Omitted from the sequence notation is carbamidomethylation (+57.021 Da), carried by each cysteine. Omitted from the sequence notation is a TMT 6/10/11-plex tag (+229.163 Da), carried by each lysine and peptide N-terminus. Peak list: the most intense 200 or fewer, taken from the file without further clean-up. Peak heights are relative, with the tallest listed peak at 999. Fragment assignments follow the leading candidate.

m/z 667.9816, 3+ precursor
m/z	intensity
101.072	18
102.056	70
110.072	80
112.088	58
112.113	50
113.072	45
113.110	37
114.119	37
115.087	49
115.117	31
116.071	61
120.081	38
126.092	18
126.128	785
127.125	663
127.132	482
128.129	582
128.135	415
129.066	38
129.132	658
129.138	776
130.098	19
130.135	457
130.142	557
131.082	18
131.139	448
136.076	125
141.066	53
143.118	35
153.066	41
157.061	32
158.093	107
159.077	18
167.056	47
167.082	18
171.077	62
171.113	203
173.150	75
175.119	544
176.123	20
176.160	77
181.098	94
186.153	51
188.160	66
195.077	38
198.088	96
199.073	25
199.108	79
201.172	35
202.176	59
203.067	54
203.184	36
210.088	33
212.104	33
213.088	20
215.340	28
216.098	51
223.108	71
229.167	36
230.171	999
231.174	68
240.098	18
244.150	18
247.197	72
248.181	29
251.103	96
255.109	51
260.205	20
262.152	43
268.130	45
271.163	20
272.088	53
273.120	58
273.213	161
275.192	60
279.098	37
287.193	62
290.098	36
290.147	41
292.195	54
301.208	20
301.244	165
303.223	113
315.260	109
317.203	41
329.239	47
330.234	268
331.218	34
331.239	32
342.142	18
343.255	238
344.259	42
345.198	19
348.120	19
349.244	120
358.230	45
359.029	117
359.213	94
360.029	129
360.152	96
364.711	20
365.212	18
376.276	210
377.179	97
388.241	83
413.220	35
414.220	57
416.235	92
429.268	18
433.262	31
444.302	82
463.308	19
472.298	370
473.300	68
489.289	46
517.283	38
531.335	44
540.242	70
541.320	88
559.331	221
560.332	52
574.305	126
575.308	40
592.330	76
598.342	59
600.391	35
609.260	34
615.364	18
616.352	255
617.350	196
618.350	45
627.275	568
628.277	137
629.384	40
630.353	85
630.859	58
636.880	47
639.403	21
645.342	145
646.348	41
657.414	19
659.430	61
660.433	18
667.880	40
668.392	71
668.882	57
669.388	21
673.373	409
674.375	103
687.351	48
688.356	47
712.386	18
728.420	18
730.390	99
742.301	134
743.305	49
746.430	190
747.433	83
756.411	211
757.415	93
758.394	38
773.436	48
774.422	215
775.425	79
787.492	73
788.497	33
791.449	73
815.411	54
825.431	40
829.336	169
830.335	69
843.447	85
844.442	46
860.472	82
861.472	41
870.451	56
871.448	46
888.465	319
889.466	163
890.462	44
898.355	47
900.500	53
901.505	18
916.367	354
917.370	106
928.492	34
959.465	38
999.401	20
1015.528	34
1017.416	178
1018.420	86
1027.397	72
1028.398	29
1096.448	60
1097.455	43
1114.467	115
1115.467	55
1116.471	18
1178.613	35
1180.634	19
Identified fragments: 175.119 (y1 +R), 290.147 (y2 +D), 377.179 (y3 +S), 540.242 (y4 +Y), 627.275 (y5 +S), 742.301 (y6 +D), 829.336 (y7 +S), 916.367 (y8 +S), 1017.416 (y9 +T), 1114.467 (y10 +P), 343.255 (b1 +L), 472.298 (b2 +E), 559.331 (b3 +S), 616.352 (b4 +G), 673.373 (b5 +G), 774.422 (b6 +T), 888.465 (b7 +N), 158.093 (y1-NH3), 273.120 (y2-NH3), 360.152 (y3-NH3), 609.260 (y5-H2O), 898.355 (y8-H2O), 999.401 (y9-H2O), 1096.448 (y10-H2O), 541.320 (b3-H2O), 598.342 (b4-H2O), 756.411 (b6-H2O), 870.451 (b7-H2O), 315.260 (a1), 444.302 (a2), 531.335 (a3), 746.430 (a6), 860.472 (a7), 131.082 (internal-GT-CO), 141.066 (internal-GT-H2O), 159.077 (internal-GT), 171.113 (internal-PT-CO), 181.098 (internal-PT-H2O), 198.088 (internal-TN-H2O), 199.108 (internal-PT), 203.067 (internal-SD), 212.104 (internal-NP), 216.098 (internal-TN), 223.108 (internal-SY-CO), 251.103 (internal-SY), 272.088 (internal-SSD-H2O), 290.098 (internal-SSD), 102.056 (imm. E), 112.088 (imm. R-NH3), 136.076 (imm. Y), 230.171 (intact tag), 126.128 (reporter), 127.125 (reporter), 127.132 (reporter), 128.129 (reporter), 128.135 (reporter), 129.132 (reporter), 129.138 (reporter), 130.135 (reporter), 130.142 (reporter), 131.139 (reporter), 176.123 (y1 isotope), 231.174 (intact tag isotope), 344.259 (b1 isotope), 473.300 (b2 isotope), 560.332 (b3 isotope), 617.350 (b4 isotope), 618.350 (b4 2nd isotope), 628.277 (y5 isotope), 674.375 (b5 isotope), 743.305 (y6 isotope), 747.433 (a6 isotope), 757.415 (b6-H2O isotope), 775.425 (b6 isotope), 830.335 (y7 isotope), 861.472 (a7 isotope), 871.448 (b7-H2O isotope), 889.466 (b7 isotope), 890.462 (b7 2nd isotope), 917.370 (y8 isotope), 1018.420 (y9 isotope), 1097.455 (y10-H2O isotope), 1115.467 (y10 isotope), 1116.471 (y10 2nd isotope)
Sequence: LESGGTNPTSSDSYSDR (secure)
PTMs: only the fixed ones
Monoisotopic mass: 2000.9126 Da
Precursor mass error: +5.2 ppm
Share of listed intensity explained: 72%
Bond coverage: 16 of 16
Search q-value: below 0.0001
From protein: Protein phosphatase 1 regulatory subunit 12B (Ppp1r12b, Q8BG95)
Species: Mus musculus
Order not fixed by the main ion series: none

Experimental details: In terms of species, the sample is from Mus musculus. Digested with trypsin. Instrument: Q Exactive HF.